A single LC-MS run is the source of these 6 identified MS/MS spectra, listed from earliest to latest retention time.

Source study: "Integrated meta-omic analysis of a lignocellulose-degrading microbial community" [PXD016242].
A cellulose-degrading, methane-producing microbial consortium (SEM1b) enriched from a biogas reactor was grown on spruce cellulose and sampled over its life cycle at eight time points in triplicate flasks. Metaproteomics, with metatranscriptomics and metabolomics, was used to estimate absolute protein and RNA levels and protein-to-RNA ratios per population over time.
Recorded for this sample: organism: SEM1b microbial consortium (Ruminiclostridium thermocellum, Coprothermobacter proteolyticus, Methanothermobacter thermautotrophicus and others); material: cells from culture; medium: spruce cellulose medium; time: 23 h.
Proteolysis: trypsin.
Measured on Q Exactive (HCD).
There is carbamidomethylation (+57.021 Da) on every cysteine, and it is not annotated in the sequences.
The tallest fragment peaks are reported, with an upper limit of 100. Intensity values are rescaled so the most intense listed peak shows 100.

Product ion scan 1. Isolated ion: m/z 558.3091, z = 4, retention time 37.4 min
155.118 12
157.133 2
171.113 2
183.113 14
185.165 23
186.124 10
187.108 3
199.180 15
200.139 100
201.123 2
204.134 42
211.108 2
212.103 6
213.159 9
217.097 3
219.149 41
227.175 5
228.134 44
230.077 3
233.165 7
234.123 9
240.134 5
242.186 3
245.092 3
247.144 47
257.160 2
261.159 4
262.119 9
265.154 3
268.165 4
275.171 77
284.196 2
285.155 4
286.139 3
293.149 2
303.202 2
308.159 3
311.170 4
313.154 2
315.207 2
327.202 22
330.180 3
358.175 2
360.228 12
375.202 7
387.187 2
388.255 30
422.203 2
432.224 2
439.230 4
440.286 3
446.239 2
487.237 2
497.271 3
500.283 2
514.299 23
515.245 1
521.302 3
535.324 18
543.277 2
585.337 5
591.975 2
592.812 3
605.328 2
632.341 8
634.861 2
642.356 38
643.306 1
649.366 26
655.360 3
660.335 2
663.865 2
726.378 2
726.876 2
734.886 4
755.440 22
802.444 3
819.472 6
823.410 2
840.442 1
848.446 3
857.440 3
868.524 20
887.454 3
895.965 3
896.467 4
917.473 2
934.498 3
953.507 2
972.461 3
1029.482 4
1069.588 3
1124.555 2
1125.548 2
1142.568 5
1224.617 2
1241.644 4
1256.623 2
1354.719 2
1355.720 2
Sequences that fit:
1. NIVIKEEKDNLDGLNFIAGK: 99%
Order not shown by the fragments: N1-I2, K5-D9, N10-L11, G19-K20
Peak assignments: 171.113 internal GL | 185.165 internal IV-CO | 186.124 y2-H2O | 187.108 y2-NH3 | 200.139 a2 | 204.134 y2 | 211.108 b2-NH3 | 213.159 internal IV | 228.134 b2 | 230.077 internal DN | 233.165 internal FI-CO | 234.123 internal NF-CO | 242.186 internal IK | 257.160 y3-H2O | 261.159 internal FI | 262.119 internal NF | 268.165 y5²⁺ | 275.171 y3 | 285.155 internal GLN | 286.139 internal LDG | 327.202 b3 | 375.202 internal LNF | 387.187 internal KEE | 388.255 y4 | 432.224 internal GLNF | 440.286 b4 | 446.239 internal NFIA | 535.324 y5 | 632.341 y6-NH3 | 649.366 y6 | 726.378 b13-NH3²⁺ | 726.876 b13-NH3²⁺ 13C | 734.886 b13²⁺ | 802.444 y8-NH3 | 819.472 y8 | 823.410 y15-NH3²⁺ | 848.446 b15²⁺ | 887.454 y16-NH3²⁺ | 895.965 y16²⁺ | 896.467 y16²⁺ 13C | 917.473 y9-NH3 | 934.498 y9 | 1069.588 b9
Likely interfering peptide: FVIIGAPNVGK, charge 2, m/z 557.84; its peaks: 247.144 b2 | 303.202 y3 | 360.228 b3 | 514.299 y5 | 585.337 y6 | 642.356 y7 | 755.440 y8 | 868.524 y9

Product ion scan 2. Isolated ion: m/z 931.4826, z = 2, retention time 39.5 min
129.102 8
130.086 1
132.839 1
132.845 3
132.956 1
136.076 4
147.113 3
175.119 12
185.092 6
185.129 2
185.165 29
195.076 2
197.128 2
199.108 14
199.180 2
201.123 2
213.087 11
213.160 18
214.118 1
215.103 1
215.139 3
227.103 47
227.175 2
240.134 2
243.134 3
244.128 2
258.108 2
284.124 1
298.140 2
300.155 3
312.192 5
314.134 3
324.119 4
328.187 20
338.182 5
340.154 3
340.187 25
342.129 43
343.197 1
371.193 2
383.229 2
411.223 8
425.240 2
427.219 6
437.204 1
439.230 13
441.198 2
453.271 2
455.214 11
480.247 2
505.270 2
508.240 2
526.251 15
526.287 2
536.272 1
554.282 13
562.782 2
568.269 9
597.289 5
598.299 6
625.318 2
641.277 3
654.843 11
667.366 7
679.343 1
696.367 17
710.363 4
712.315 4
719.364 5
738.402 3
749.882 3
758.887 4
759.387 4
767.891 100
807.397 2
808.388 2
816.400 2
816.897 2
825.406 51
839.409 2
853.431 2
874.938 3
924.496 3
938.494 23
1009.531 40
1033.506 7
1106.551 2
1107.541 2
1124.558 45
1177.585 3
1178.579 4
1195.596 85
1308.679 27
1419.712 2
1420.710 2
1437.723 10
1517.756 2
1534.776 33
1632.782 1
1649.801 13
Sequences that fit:
1. LVDPEIADAIEKETYR: 99%
Order not shown by the fragments: none
Peak assignments: 136.076 imm Y | 175.119 y1 | 185.092 internal DP-CO | 185.129 internal IA | 185.165 a2 | 199.108 internal PE-CO | 213.087 internal DP | 213.160 b2 | 215.103 internal VD | 215.139 internal EI-CO | 227.103 internal PE | 243.134 internal EI | 258.108 internal ADA | 300.155 internal IAD | 324.119 internal DPE-H2O | 328.187 b3 | 338.182 y2 | 340.187 internal PEI | 342.129 internal DPE | 371.193 internal IADA | 411.223 internal PEIA | 425.240 b4 | 439.230 y3 | 441.198 internal VDPE | 455.214 internal DPEI | 505.270 y8²⁺ | 526.251 internal PEIAD | 526.287 a5 | 536.272 b5-H2O | 554.282 b5 | 562.782 y9²⁺ | 568.269 y4 | 597.289 internal PEIADA | 598.299 y10²⁺ | 654.843 y11²⁺ | 667.366 b6 | 679.343 y5-NH3 | 696.367 y5 | 710.363 y12-H2O²⁺ | 719.364 y12²⁺ | 738.402 b7 | 758.887 y13-H2O²⁺ | 759.387 y13-H2O²⁺ 13C | 767.891 y13²⁺ | 807.397 y6-H2O | 808.388 y6-NH3 | 816.400 y14-H2O²⁺ | 816.897 y14-NH3²⁺ | 825.406 y6 | 853.431 b8 | 874.938 y15²⁺ | 938.494 y7 | 1009.531 y8 | 1106.551 y9-H2O | 1107.541 y9-NH3 | 1124.558 y9 | 1177.585 y10-H2O | 1178.579 y10-H2O 13C | 1195.596 y10 | 1308.679 y11 | 1419.712 y12-H2O | 1420.710 y12-H2O 13C | 1437.723 y12 | 1517.756 y13-NH3 | 1534.776 y13 | 1632.782 y14-NH3 | 1649.801 y14

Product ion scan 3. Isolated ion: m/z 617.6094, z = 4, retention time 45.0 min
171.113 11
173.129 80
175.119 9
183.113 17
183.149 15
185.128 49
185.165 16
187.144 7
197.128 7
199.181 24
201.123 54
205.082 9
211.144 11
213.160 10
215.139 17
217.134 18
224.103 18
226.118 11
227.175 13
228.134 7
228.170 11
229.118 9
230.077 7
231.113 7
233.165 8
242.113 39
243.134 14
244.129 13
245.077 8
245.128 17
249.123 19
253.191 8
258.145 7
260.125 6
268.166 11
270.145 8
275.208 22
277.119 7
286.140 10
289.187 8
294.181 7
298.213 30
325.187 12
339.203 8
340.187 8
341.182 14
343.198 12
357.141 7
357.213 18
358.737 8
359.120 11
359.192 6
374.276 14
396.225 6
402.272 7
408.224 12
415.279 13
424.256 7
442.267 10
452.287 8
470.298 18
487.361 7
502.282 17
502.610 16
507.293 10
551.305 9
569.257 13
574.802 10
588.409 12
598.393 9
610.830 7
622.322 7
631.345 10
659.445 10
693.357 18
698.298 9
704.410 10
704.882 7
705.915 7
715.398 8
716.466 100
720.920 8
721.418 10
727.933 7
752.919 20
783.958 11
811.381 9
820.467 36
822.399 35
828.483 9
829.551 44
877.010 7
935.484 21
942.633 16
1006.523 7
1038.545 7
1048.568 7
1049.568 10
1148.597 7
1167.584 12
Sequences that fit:
1. ASTVLDKLPLENDELIGATIVKK: 99%
Order not shown by the fragments: A1-T3, L5-K7, P9-E14
Peak assignments: 242.113 b3-H2O | 260.125 b3 | 275.208 y2 | 340.187 internal PLE | 341.182 b4-H2O | 343.198 internal IGAT | 357.213 internal LDK | 358.737 y7²⁺ | 359.120 internal END | 359.192 b4 | 374.276 y3 | 415.279 y8²⁺ | 470.298 internal LDKL | 487.361 y4 | 569.257 internal PLEND | 588.409 y5 | 659.445 y6 | 698.298 internal PLENDE | 715.398 b7 | 716.466 y7 | 820.467 y15²⁺ | 828.483 b8 | 829.551 y8 | 877.010 y16²⁺ | 942.633 y9

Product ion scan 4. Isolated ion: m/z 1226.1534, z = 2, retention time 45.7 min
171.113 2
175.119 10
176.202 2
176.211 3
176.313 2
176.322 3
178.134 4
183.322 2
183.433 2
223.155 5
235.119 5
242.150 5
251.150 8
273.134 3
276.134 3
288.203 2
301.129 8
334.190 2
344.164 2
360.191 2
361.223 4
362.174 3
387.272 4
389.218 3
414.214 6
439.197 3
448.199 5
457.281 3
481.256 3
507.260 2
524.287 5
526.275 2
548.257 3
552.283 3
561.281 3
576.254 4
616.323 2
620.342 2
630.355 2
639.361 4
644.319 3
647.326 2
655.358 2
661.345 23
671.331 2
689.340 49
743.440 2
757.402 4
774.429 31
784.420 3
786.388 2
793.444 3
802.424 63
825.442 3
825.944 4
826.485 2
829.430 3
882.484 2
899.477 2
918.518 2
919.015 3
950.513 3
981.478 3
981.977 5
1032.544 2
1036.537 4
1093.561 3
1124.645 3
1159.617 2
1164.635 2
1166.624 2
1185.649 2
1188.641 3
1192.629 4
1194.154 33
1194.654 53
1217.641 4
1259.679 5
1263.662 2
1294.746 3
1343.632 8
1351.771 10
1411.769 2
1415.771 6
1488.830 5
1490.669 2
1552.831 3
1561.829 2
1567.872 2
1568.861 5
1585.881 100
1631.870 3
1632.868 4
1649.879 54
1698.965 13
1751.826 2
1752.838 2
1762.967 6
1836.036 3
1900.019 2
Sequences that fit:
1. LGAFYHLPHGVANALM[Oxidation]INEVIR: 99%
Order not shown by the fragments: L1-G2, N13-L15, N18-E19
Peak assignments: 171.113 b2 | 175.119 y1 | 242.150 b3 | 276.134 internal GAF | 288.203 y2 | 361.223 a4 | 387.272 y3 | 389.218 b4 | 414.214 internal YHL | 439.197 internal GAFY | 448.199 internal FYH | 524.287 a5 | 552.283 b5 | 561.281 internal FYHL | 630.355 y5 | 661.345 a6 | 671.331 b6-H2O | 689.340 b6 | 743.440 y6 | 774.429 a7 | 784.420 b7-H2O | 793.444 y15-CH4SO²⁺ | 802.424 b7 | 825.442 y15²⁺ | 825.944 y15²⁺ 13C | 899.477 b8 | 918.518 y17-CH4SO²⁺ | 919.015 y17-CH4SO²⁺ 13C | 950.513 y17²⁺ | 1036.537 b9 | 1093.561 b10 | 1124.645 y10-CH4SO | 1164.635 a11 | 1188.641 y10 | 1192.629 b11 | 1194.154 p-CH4SO²⁺ | 1194.654 p-CH4SO²⁺ 13C | 1217.641 p-NH3²⁺ | 1259.679 y11 | 1263.662 b12 | 1294.746 y12-CH4SO | 1351.771 y13-CH4SO | 1415.771 y13 | 1488.830 y14-CH4SO | 1552.831 y14 | 1561.829 b15 | 1585.881 y15-CH4SO | 1631.870 y15-H2O | 1632.868 y15-H2O 13C | 1649.879 y15 | 1698.965 y16-CH4SO | 1762.967 y16 | 1900.019 y17

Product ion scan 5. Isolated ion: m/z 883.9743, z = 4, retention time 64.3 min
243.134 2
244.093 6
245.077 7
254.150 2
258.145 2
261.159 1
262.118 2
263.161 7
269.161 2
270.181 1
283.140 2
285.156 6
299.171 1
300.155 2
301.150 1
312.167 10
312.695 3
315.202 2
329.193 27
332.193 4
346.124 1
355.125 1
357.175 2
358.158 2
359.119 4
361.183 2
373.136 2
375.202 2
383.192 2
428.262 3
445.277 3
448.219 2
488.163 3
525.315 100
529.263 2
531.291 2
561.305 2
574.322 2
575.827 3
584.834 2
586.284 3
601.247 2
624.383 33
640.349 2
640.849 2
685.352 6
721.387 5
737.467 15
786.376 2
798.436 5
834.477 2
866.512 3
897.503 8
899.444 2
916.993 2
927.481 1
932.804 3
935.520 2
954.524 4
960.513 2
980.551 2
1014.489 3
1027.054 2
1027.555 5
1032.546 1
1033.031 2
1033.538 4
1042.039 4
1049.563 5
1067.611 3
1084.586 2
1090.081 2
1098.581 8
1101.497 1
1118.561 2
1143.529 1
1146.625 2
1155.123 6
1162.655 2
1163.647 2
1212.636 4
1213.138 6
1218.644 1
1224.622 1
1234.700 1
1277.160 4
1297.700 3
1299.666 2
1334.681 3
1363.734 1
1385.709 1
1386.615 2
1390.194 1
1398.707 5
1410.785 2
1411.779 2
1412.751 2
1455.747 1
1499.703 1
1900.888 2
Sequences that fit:
1. DLDGKGVLVGLTEIGEVHSYIIDENEIVPVPGR: 99%
Order not shown by the fragments: D1-K5, E16-H18, P31-R33
Peak assignments: 243.134 internal EI | 244.093 internal EN | 245.077 internal DE | 254.150 internal VPG | 263.161 y5²⁺ | 270.181 internal GVL | 300.155 internal EIG | 301.150 internal DGK | 312.167 y3-NH3 | 312.695 y6²⁺ | 329.193 y3 | 355.125 internal ENE-H2O | 357.175 internal NEI | 358.158 internal IDE | 359.119 internal DEN | 373.136 internal ENE | 428.262 y4 | 488.163 internal DENE | 525.315 y5 | 529.263 b5 | 575.827 b12-H2O²⁺ | 584.834 b12²⁺ | 586.284 b6 | 624.383 y6 | 640.349 b13-H2O²⁺ | 640.849 b13-H2O²⁺ 13C | 685.352 b7 | 737.467 y7 | 798.436 b8 | 866.512 y8 | 897.503 b9 | 916.993 b18²⁺ | 932.804 b26³⁺ | 954.524 b10 | 960.513 b19²⁺ | 980.551 y9 | 1033.031 b20-H2O²⁺ | 1033.538 y18²⁺ | 1042.039 b20²⁺ | 1067.611 b11 | 1098.581 b21²⁺ | 1155.123 b22²⁺ | 1212.636 b23²⁺ | 1213.138 b23²⁺ 13C | 1224.622 y11 | 1277.160 b24²⁺ | 1297.700 b13 | 1390.194 b26-NH3²⁺ | 1398.707 b26²⁺ | 1410.785 b14 | 1411.779 b14 13C

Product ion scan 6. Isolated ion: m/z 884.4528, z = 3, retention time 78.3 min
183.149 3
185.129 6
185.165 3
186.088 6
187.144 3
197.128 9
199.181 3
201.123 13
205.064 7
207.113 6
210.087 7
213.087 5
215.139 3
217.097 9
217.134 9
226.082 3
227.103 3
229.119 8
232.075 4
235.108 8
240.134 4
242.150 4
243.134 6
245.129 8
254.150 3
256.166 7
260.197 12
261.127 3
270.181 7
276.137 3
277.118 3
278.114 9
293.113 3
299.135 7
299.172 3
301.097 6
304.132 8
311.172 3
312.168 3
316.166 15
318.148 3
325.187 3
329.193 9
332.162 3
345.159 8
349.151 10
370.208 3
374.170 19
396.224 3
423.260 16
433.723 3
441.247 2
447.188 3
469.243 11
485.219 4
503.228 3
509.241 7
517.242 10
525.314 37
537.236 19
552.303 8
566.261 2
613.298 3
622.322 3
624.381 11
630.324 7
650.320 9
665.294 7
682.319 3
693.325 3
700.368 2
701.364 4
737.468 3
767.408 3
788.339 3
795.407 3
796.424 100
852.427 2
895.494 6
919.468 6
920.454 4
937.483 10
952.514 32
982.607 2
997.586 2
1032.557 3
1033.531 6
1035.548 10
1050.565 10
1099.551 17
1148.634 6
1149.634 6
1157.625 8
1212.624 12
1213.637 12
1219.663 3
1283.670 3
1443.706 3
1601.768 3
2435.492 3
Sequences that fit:
1. FSVYNALAAIGTCALM[Oxidation]GVPFEYIK: 99%
Order not shown by the fragments: F1-S2, V3-A6, G11-T12, P19-F20, I23-K24
Peak assignments: 185.129 internal AL | 186.088 internal NA | 197.128 internal VP | 205.064 internal M[Oxidation]G | 207.113 a2 | 217.097 b2-H2O | 217.134 internal PF-CO | 232.075 internal CA | 235.108 b2 | 242.150 internal AIG | 245.129 internal PF | 254.150 internal GVP | 256.166 internal ALA | 260.197 y2 | 261.127 internal LM[Oxidation] | 277.118 internal FE | 278.114 internal YN | 293.113 internal EY | 299.172 internal NAL | 304.132 internal M[Oxidation]GV | 316.166 b3-H2O | 318.148 internal LM[Oxidation]G | 332.162 internal ALM[Oxidation] | 345.159 internal CAL | 349.151 internal YNA | 370.208 internal NALA | 374.170 internal PFE | 423.260 y3 | 537.236 internal PFEY | 552.303 y4 | 650.320 internal PFEYI | 665.294 b6-NH3 | 682.319 b6 | 767.408 a7 | 795.407 b7 | 796.424 y6 | 895.494 y7 | 919.468 b9-H2O | 920.454 b9-NH3 | 937.483 b9 | 952.514 y8 | 1032.557 b10-H2O | 1033.531 b10-NH3 | 1035.548 y9-CH4SO | 1050.565 b10 | 1099.551 y9 | 1148.634 y10-CH4SO | 1149.634 y10-CH4SO 13C | 1212.624 y10 | 1213.637 y10 13C | 1283.670 y11 | 1443.706 y12 | 1601.768 y14